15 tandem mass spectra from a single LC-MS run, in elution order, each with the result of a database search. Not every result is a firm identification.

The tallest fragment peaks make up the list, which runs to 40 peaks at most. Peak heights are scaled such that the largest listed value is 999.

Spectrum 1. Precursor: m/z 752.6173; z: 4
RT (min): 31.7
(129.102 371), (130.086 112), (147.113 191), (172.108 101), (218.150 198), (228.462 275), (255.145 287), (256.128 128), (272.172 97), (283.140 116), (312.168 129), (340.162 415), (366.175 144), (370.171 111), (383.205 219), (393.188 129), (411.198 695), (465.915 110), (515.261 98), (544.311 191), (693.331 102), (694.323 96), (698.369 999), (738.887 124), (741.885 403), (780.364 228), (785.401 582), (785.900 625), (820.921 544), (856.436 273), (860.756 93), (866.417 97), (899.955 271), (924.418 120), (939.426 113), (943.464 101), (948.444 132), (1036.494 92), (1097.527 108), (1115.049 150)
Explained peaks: y1 +K = 147.113 | y2 +A = 218.150 | y6 = 544.311 | y16^2 = 698.369 | y16^3 = 465.915 | y17^2 +S = 741.885 | y18^2 +S = 785.401 | y19^2 +A = 820.921 | y20^2 +A = 856.436 | y21^2 +S = 899.955 | y22^2 +S = 943.464 | y31^3 = 866.417 | b5 = 340.162 | b6 +A = 411.198 | b10 = 693.331 | b11 +S = 780.364 | b13 +PA = 948.444 | y1-H2O = 129.102 | y1-NH3 = 130.086 | b6-H2O = 393.188 | a5 = 312.168 | a6 = 383.205 | ASP internal = 256.128 | GPGA internal = 283.140 | PGGAS internal = 370.171 | y18^2 M+1 = 785.900
Possible peptides:
* GGPGAAPGGASPASSSSAASSPSSGRAPGAAPSAAAK: 90%
Monoisotopic mass: 3006.4391 Da
Explained intensity: 80%
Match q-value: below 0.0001
Protein match: Krueppel-like factor 16 (KLF16, Q9BXK1)
Protein positions: 89-125
Measured neutral mass: 3006.440 Da

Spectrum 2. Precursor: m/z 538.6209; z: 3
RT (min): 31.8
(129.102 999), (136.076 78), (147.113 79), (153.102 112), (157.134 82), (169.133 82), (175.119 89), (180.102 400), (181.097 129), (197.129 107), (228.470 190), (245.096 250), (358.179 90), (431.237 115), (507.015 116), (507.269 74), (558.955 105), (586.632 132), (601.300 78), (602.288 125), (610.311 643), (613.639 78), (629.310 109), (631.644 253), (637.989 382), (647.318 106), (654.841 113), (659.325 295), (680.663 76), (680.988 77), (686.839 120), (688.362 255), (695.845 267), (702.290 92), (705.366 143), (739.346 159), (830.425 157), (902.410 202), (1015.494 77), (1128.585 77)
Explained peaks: y1 +R = 175.119 | y5 = 602.288 | y6 +H = 739.346 | y7 +Y = 902.410 | y8 +I = 1015.494 | y9 +L = 1128.585 | y11^2 +PM[+15.9949] = 686.839 | y10-H2O^2 = 629.310 | y11-CH4SO^2 = 654.841 | imm. Y = 136.076
Possible peptides:
* LKPM[+15.9949]LIYHSENPR: 90%
Monoisotopic mass: 1612.8395 Da
Explained intensity: 16%
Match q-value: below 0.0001
Protein match: Tigger transposable element-derived protein 1 (TIGD1, Q96MW7)
Protein positions: 233-245
Measured neutral mass: 1612.841 Da

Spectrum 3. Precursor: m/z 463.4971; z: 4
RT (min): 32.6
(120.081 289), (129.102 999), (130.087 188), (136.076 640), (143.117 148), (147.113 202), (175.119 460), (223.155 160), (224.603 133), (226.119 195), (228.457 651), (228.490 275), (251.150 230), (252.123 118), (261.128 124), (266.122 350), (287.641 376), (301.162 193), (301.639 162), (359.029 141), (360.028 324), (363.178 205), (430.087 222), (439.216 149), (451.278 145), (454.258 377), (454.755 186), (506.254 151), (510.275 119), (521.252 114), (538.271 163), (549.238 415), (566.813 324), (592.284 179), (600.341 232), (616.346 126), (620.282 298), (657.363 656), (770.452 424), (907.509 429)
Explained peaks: y1 +R = 175.119 | y5 = 600.341 | y6 +G = 657.363 | y7 +L = 770.452 | y8 +H = 907.509 | y8^2 = 454.258 | y10^2 +PQ = 566.813 | y11^2 +V = 616.346 | b3 +RSG = 301.162 | b4^2 +M[+15.9949] = 224.603 | b5 +T = 549.238 | b6 +A = 620.282 | b5-H2O^2 = 266.122 | b6-H2O^2 = 301.639 | a5 = 521.252 | a6 = 592.284 | HL-CO internal = 223.155 | PQ internal = 226.119 | HL internal = 251.150 | PQH internal = 363.178
Possible peptides:
* RSGM[+15.9949]TAVPQHLGPSLQR: 99%
Monoisotopic mass: 1849.9581 Da
Explained intensity: 50%
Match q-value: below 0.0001
Protein match: Plakophilin-4 (PKP4, Q99569)
Protein positions: 340-356
Measured neutral mass: 1849.959 Da

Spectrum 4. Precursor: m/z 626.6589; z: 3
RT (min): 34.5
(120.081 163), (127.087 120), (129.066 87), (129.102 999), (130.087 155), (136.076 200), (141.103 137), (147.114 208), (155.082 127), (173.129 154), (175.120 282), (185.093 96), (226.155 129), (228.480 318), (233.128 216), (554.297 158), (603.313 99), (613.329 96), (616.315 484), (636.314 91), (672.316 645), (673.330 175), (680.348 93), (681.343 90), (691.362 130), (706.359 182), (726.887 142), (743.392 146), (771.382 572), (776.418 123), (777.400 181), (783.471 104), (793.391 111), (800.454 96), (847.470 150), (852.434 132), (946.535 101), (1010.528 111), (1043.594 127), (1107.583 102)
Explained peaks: y1 +K = 147.114 | y7 = 776.418 | y8 +A = 847.470 | y9 +Y = 1010.528 | y10 +P = 1107.583 | y10^2 = 554.297 | b6 = 672.316 | b7 +V = 771.382 | y1-H2O = 129.102 | y1-NH3 = 130.087 | y8-CH4SO = 783.471 | y9-CH4SO = 946.535 | y10-CH4SO = 1043.594 | y16-H2O^2 = 852.434 | b15-H2O^2 = 793.391 | a7 = 743.392 | imm. Y = 136.076
Possible peptides:
* RPMASEVPYASGM[+15.9949]PIKK: 90%
Monoisotopic mass: 1876.9539 Da
Explained intensity: 53%
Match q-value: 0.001
Measured neutral mass: 1876.955 Da

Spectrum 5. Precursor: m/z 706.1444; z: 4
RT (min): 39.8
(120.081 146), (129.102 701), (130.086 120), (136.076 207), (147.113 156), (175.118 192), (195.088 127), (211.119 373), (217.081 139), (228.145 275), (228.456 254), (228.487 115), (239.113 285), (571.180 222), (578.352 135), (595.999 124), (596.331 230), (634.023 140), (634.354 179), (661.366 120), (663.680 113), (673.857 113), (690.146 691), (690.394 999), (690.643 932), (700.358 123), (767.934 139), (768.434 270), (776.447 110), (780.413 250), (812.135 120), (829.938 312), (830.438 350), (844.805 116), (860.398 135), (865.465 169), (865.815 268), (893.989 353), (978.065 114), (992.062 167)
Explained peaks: y1 +R = 175.118 | y21^3 = 768.434 | y24^3 +PPP = 865.465 | b2 +AR = 228.145 | b14^2 = 767.934 | b17^3 +PPG = 595.999 | b19^3 +PV = 661.366 | y7-CH4SO = 776.447 | b2-NH3 = 211.119 | precursor-CH4SO^4 = 690.146 | b17^3 M+1 = 596.331 | precursor-CH4SO^4 M+1 = 690.394 | precursor-CH4SO^4 M+2 = 690.643
Possible peptides:
* ARPPPPSTLLRPHNPPGPVPM[+15.9949]APRPR: 60%
Measured neutral mass: 2820.548 Da

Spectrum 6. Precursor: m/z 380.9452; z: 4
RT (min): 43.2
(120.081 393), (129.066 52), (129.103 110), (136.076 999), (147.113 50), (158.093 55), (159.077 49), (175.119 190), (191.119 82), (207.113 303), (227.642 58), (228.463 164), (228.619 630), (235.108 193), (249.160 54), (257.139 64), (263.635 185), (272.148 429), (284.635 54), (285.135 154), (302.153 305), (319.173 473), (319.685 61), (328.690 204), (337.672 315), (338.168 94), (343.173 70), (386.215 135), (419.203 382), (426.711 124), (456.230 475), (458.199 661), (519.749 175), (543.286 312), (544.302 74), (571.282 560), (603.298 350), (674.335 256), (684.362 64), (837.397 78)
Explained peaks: y1 +R = 175.119 | y3 +GS = 319.173 | y4 +H = 456.230 | y4^2 = 228.619 | y5 +F = 603.298 | y5^2 = 302.153 | y6 +A = 674.335 | y6^2 = 337.672 | y7 +Y = 837.397 | y7^2 = 419.203 | b3 +GER = 343.173 | b4 +D = 458.199 | b5 +L = 571.282 | b6 +I = 684.362 | y1-NH3 = 158.093 | a2 = 159.077 | a5 = 543.286 | YA-CO internal = 207.113 | YA internal = 235.108 | FH-CO internal = 257.139 | FH internal = 285.135 | imm. F = 120.081 | imm. Y = 136.076
Possible peptides:
* GERDLIYAFHGSR: 99%
Monoisotopic mass: 1519.7532 Da
Explained intensity: 78%
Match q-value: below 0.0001
Protein match: Protein mono-ADP-ribosyltransferase PARP16 (PARP16, Q8N5Y8)
Protein positions: 143-155
Measured neutral mass: 1519.752 Da

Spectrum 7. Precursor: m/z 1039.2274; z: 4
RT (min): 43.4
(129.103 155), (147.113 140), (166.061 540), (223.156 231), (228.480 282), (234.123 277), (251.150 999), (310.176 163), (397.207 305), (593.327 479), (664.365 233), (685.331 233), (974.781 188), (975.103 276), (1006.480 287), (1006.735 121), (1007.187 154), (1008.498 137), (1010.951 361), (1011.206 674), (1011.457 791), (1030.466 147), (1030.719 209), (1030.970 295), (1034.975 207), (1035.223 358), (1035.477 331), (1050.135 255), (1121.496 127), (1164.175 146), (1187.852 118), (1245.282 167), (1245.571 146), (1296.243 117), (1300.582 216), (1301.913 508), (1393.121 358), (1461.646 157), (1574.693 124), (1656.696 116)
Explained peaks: y1 +K = 147.113 | y2 +Y = 310.176 | y3 +S = 397.207 | y5 +PV = 593.327 | y6 +A = 664.365 | y9 +NTE = 1008.498 | y24^2 = 1393.121 | y25^2 +H = 1461.646 | y25^3 = 974.781 | y27^2 +PE = 1574.693 | y27^3 = 1050.135 | y34^3 = 1301.913 | y35^4 +H = 1010.951 | b2 +IH = 251.150 | b12^2 = 685.331 | b30^3 = 1164.175 | b31^3 +A = 1187.852 | y1-H2O = 129.103 | a2 = 223.156 | precursor-NH3^4 = 1034.975 | y35^4 M+1 = 1011.206 | y35^4 M+2 = 1011.457 | precursor-NH3^4 M+1 = 1035.223 | precursor-NH3^4 M+2 = 1035.477
Possible peptides:
* IHGDKNVQNPEHGESWESQGRTESQWENTEAPVSYK: 90%
Monoisotopic mass: 4152.8798 Da
Explained intensity: 69%
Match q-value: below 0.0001
Protein match: Zinc finger protein with KRAB and SCAN domains 4 (ZKSCAN4, Q969J2)
Protein positions: 453-488
Measured neutral mass: 4152.880 Da

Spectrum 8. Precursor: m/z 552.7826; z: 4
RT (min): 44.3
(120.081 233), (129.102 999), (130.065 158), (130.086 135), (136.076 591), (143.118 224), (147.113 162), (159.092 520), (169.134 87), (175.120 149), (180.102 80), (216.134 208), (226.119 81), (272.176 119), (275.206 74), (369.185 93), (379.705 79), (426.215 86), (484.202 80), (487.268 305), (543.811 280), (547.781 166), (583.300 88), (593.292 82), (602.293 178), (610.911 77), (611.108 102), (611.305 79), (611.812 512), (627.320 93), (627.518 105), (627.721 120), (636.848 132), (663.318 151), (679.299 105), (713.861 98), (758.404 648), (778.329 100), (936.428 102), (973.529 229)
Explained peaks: -
Possible peptides: not identified
Measured neutral mass: 2207.101 Da

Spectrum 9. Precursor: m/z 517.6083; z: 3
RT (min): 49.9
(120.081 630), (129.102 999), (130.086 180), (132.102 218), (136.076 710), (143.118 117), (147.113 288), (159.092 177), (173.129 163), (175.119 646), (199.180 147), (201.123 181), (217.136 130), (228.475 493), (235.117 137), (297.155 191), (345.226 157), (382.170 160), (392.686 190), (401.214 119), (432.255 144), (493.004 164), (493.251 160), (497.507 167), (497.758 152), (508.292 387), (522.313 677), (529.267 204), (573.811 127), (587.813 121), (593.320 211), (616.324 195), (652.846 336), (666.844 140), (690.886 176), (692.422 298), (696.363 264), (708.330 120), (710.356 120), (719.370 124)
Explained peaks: y1 +L = 132.102 | b10^2 = 587.813 | b11^2 +G = 616.324 | b12^2 +T = 666.844 | b13^2 +S = 710.356 | y2-H2O = 201.123 | imm. Y = 136.076
Possible peptides:
* RYSGRPVNLMGTSL: 90%
Monoisotopic mass: 1549.8035 Da
Explained intensity: 16%
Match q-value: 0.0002
Protein match: CDK5 regulatory subunit-associated protein 3 (CDK5RAP3, Q96JB5)
Protein positions: 493-506
Measured neutral mass: 1549.803 Da

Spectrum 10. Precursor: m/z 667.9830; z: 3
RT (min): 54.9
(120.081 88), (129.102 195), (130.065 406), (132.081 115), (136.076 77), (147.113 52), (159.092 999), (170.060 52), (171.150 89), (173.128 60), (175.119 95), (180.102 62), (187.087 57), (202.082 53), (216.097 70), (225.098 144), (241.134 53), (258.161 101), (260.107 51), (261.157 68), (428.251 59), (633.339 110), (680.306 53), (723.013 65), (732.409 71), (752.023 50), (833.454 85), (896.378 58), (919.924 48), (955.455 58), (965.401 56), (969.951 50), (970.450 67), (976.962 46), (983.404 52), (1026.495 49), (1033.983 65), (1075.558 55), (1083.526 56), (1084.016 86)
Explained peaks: y1 +K = 147.113 | y2 +N = 261.157 | y5 +MQI = 633.339 | y6 +V = 732.409 | y7 +T = 833.454 | b6 = 680.306 | b8 +TD = 896.378 | b9 +S = 983.404 | y1-H2O = 129.102 | b9-H2O = 965.401 | imm. W = 159.092
Possible peptides:
* GIHENETDSWTVMQINK: 99%
Monoisotopic mass: 2000.9262 Da
Explained intensity: 44%
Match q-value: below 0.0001
Protein match: Nucleolus and neural progenitor protein (NEPRO, Q6NW34)
Protein positions: 529-545
Measured neutral mass: 2000.927 Da

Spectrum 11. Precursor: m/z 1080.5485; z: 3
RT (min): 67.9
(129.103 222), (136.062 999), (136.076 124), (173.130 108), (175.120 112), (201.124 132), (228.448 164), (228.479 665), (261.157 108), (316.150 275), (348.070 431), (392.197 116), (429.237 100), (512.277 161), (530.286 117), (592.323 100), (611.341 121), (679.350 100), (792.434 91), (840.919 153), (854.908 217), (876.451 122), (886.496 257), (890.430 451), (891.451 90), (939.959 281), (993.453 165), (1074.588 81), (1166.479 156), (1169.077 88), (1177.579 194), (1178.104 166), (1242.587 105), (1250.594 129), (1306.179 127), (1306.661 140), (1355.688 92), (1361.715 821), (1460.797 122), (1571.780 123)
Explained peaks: y2 +NK = 261.157 | y3 +M = 392.197 | y5 +SL = 592.323 | y6 +S = 679.350 | y7 +L = 792.434 | y13 = 1361.715 | y14 +V = 1460.797 | y23^2 = 1177.579 | y26^2 +VKE = 1355.688 | b2 +SL = 201.124 | b3 +D = 316.150 | b4 +L = 429.237 | b5 +T = 530.286 | b8 +VKE = 886.496 | b15 = 1571.780 | b16^2 +H = 854.908 | b17^2 +A = 890.430 | b18^2 +V = 939.959 | y1-H2O = 129.103 | y23-NH3^2 = 1169.077 | b5-H2O = 512.277 | b6-H2O = 611.341 | a2 = 173.130
Possible peptides:
* SLDLTVKEPSNESNGHAVPANSSLLSSLMNK: 90%
Monoisotopic mass: 3238.6140 Da
Explained intensity: 53%
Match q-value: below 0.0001
Protein match: Zinc finger protein castor homolog 1 (CASZ1, Q86V15)
Protein positions: 930-960
Measured neutral mass: 3238.624 Da

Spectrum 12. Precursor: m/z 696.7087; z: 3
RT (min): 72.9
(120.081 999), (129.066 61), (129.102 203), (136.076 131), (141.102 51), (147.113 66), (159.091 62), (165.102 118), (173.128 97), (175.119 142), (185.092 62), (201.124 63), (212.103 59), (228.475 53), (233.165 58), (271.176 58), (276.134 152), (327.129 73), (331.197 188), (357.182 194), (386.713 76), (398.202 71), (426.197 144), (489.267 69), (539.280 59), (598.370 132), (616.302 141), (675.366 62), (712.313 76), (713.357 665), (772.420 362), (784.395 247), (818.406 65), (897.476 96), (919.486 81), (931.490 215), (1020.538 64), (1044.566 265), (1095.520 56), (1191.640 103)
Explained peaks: y1 +R = 175.119 | y5 = 616.302 | y6 +P = 713.357 | y6^2 = 357.182 | y7 +A = 784.395 | y8 +I = 897.476 | b7 = 818.406 | b8 +I = 931.490 | b9 +I = 1044.566 | b10 +F = 1191.640 | PS internal = 185.092 | imm. F = 120.081 | imm. Y = 136.076
Possible peptides:
* NSDLKPYIIFIAPPSQER: 90%
Monoisotopic mass: 2087.1051 Da
Explained intensity: 56%
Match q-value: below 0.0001
Protein match: Protein PALS1 (PALS1, Q8N3R9)
Protein positions: 587-604
Measured neutral mass: 2087.104 Da
Apparently also in the isolation window: FQYCVAVGAQTFPSVSAPSK, 3+, precursor 696.35. Ions: y1 = 147.113 | b2 = 276.134 | y3 = 331.197 | y5 = 489.267 | y7 = 675.366 | b6 = 712.313 | y8 = 772.420 | y9 = 919.486 | y10 = 1020.538

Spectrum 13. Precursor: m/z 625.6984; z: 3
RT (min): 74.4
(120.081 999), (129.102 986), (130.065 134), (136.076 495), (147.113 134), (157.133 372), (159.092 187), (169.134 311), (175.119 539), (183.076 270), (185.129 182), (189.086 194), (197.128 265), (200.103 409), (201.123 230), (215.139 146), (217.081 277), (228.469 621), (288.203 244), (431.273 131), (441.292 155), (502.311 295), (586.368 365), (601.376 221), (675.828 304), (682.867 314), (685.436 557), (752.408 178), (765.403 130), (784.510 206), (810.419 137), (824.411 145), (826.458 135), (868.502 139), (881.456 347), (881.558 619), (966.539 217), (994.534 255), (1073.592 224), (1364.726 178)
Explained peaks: y1 +R = 175.119 | y2 +L = 288.203 | y5 +GQL = 586.368 | y6 +V = 685.436 | y7 +V = 784.510 | y8 +P = 881.558 | b7 = 752.408 | b8 +E = 881.456 | b9 +L = 994.534 | a9 = 966.539
Possible peptides:
* VNRVGPEELPVVGQLLR: 99%
Monoisotopic mass: 1874.0738 Da
Explained intensity: 29%
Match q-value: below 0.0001
Protein match: Testis-expressed protein 10 (TEX10, Q9NXF1)
Protein positions: 849-865
Measured neutral mass: 1874.073 Da

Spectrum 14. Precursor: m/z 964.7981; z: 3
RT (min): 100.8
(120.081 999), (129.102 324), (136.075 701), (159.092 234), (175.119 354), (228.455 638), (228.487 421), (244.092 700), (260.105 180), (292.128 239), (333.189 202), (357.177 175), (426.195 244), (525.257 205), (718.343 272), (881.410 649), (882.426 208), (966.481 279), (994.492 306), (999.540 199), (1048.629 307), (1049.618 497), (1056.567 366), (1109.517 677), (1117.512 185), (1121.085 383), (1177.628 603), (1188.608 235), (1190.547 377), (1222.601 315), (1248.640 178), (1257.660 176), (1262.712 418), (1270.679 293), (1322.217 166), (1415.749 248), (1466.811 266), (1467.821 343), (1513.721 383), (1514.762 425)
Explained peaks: y1 +R = 175.119 | y3 +GT = 333.189 | y6 +QQE = 718.343 | y7 +Y = 881.410 | y8 +I = 994.492 | y9 +D = 1109.517 | y10 +I = 1222.601 | y13 +GSF = 1513.721 | b2 +MQ = 260.105 | b11-H2O = 1117.512 | GSF internal = 292.128 | imm. F = 120.081 | imm. Y = 136.075
Possible peptides:
* MQAQGSLFQGSMIGSFIDIYQQEGTR: 90%
Monoisotopic mass: 2891.3582 Da
Explained intensity: 38%
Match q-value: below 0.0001
Protein match: Brain mitochondrial carrier protein 1 (SLC25A14, O95258)
Protein positions: 169-194
Measured neutral mass: 2891.372 Da

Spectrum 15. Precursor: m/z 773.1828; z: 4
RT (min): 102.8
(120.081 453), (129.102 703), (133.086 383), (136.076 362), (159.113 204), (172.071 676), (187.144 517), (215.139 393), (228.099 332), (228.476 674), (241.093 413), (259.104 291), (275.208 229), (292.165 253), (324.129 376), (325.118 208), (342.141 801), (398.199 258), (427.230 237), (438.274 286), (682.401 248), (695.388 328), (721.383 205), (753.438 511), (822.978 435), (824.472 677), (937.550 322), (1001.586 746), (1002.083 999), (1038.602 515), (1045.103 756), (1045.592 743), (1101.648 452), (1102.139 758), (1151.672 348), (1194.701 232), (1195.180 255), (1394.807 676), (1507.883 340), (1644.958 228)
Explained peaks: y2 +KK = 275.208 | y3 +Y = 438.274 | y5 +MI = 682.401 | y6 +A = 753.438 | y7 +A = 824.472 | y8 +L = 937.550 | y9 +T = 1038.602 | y10 +I = 1151.672 | y13 +GSV = 1394.807 | y14 +I = 1507.883 | y15 +H = 1644.958 | y15^2 = 822.978 | y18^2 +PFL = 1001.586 | y19^2 +S = 1045.103 | y20^2 +L = 1101.648 | y22^2 +SV = 1194.701 | b2 +NG = 172.071 | b3 +S = 259.104 | y1-H2O = 129.102 | b3-H2O = 241.093 | b4-H2O = 342.141 | TI-CO internal = 187.144 | TI internal = 215.139 | YK internal = 292.165 | imm. F = 120.081 | imm. Y = 136.076 | y18^2 M+1 = 1002.083
Possible peptides:
* NGSTIAGTSVLSPFLHIGSVITLAAMIYKK: 99%
Monoisotopic mass: 3088.6995 Da
Explained intensity: 72%
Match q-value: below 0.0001
Protein match: Choline/ethanolaminephosphotransferase 1 (CEPT1, Q9Y6K0)
Protein positions: 277-306
Measured neutral mass: 3088.702 Da

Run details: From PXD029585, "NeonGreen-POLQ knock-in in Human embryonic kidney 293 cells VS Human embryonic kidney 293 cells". The sample derives from Homo sapiens. The sample: strain: HEK-293T; material: nuclear extract; extract: mNeonGreen-Trap immunoprecipitation. The enzyme used for digestion was trypsin. Setup: Orbitrap Exploris 480, HCD.